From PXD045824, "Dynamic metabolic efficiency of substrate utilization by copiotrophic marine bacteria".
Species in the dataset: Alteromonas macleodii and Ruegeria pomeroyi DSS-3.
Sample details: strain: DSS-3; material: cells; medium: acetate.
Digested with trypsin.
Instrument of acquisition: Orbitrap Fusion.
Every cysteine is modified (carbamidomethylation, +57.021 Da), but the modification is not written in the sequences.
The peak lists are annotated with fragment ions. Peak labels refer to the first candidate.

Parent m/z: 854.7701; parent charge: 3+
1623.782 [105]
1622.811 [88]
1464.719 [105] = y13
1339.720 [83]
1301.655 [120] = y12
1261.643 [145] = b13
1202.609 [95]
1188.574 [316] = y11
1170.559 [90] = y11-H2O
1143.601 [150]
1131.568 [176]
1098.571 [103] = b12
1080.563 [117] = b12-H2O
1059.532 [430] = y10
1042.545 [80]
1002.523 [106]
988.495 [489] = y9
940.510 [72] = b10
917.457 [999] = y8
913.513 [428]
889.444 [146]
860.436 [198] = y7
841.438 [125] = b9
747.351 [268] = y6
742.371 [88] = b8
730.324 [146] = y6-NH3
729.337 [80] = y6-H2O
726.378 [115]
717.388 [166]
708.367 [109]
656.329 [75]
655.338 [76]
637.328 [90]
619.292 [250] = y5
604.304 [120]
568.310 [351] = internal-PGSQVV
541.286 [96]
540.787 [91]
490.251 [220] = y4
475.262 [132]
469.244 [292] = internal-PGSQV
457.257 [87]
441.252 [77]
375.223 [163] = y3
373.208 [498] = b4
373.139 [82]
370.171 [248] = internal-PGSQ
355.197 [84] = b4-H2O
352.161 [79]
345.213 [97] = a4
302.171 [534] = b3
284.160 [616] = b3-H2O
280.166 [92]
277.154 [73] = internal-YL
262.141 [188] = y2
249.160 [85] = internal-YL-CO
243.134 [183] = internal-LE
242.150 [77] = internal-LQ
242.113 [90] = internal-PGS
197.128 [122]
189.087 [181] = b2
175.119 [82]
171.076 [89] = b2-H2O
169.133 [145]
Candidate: TSLAPGSQVVSAYLEAAGLQEDLDK, probability 98%
Elemental formula: C111H180N28O41
Explained intensity: 71%
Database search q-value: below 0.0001
From protein: Aconitate hydratase (acnA, Q5LR20)
Location: 470-494
Organism: Ruegeria pomeroyi
Precursor neutral mass: 2561.288 Da